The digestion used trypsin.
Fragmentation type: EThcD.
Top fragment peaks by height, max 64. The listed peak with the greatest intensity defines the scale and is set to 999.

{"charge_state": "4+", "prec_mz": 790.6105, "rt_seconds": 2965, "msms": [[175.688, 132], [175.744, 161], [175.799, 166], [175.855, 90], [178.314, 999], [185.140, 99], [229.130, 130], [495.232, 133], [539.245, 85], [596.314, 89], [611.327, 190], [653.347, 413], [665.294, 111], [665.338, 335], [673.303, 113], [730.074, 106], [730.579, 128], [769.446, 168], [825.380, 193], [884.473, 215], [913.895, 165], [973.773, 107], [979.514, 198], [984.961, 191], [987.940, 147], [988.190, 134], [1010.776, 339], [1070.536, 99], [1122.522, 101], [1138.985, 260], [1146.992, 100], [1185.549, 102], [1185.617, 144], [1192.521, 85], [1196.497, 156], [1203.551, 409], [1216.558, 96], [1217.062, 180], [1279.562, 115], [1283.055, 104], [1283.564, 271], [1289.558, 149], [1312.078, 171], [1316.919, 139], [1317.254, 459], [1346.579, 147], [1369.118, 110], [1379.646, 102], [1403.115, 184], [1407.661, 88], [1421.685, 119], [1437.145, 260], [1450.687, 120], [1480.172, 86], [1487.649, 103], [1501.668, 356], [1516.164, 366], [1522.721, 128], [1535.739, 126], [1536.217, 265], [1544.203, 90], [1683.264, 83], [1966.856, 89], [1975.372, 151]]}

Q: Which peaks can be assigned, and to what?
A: y5 (611.327), y10^2+ (673.303), y18^2+ (1146.992), y21^2+ +VAD (1289.558), y24^4+ +PLE (730.074), z9 (1192.521), z10^2+ +H (665.294), z14^2+ (913.895), z18^2+ (1138.985), z19^2+ +D (1196.497), z25^3+ (1010.776), c7 (769.446), c8 +D (884.473), c10 +EG (1070.536), c13 +TYS (1421.685), c17^2+ (984.961), c20^2+ +HHY (1203.551), c21^2+ +C[Carbamidomethyl] (1283.564), c22^2+ +G (1312.078), c24^2+ +LH (1437.145), c25^2+ +E (1501.668), z5+1 (596.314)

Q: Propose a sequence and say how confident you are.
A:
#1 IEPLEVADEGTYSC[Carbamidomethyl]HLHHHYC[Carbamidomethyl]GLHER, 99%